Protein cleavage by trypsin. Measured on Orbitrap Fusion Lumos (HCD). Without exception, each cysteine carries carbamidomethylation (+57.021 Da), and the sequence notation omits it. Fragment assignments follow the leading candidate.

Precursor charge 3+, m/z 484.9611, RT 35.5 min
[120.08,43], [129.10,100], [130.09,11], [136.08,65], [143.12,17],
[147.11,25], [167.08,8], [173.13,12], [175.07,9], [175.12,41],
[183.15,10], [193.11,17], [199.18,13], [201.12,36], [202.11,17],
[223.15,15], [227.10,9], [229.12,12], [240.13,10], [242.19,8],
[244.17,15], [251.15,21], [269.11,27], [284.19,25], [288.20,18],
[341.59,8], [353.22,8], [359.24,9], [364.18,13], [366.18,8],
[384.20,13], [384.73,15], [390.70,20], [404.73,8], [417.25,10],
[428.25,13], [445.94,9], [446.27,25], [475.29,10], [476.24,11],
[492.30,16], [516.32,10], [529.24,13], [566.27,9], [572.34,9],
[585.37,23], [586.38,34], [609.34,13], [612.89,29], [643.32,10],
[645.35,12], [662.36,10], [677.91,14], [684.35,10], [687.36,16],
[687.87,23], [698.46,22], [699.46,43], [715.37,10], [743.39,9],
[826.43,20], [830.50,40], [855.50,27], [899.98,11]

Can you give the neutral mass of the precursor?
1451.861 Da, from (m/z − 1.00728) × 3.

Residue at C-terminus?
R (arginine).

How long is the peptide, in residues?
12 residues.

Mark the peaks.
y1 = 175.12, y2 = 288.20, y3 = 417.25, y4 = 516.32, y5 = 645.35, y7 = 855.50, y7^2 = 428.25, y8^2 = 492.30, y10^2 = 612.89, b2 = 229.12, a2 = 201.12

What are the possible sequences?
* VEKLKPLEVELR, probability 0.99

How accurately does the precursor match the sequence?
Compared with the calculated m/z (484.9643), the error amounts to -6.7 ppm.

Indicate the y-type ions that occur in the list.
y1, y2, y3, y4, y5, y7, y8 and y10.

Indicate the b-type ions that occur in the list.
b2.